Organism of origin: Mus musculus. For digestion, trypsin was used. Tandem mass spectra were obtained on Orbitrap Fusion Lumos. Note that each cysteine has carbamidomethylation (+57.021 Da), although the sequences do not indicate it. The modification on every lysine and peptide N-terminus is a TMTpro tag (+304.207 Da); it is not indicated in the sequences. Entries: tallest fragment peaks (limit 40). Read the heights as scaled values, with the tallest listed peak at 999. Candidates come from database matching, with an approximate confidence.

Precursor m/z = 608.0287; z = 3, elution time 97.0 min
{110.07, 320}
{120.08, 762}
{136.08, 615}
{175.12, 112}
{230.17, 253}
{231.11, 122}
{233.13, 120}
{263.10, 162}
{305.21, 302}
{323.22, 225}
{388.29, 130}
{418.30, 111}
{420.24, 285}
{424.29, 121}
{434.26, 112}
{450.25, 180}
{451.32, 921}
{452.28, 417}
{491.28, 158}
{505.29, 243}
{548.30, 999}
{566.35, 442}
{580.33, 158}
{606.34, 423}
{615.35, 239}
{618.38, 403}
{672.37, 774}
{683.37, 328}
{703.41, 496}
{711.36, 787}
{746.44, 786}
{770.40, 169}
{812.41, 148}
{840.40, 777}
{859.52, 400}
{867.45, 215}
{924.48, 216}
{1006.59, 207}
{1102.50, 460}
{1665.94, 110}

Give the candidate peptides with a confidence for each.
1. EALQLFIHN[+0.9840]K: firm, 99%

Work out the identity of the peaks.
y1 451.32; b4 746.44; Imm-F 120.08; y3 703.41; y2 566.35; b3 618.38; b5 859.52; Imm-H 110.07; cleaved tag 305.21; b2 505.29; b6 1006.59; b1 434.26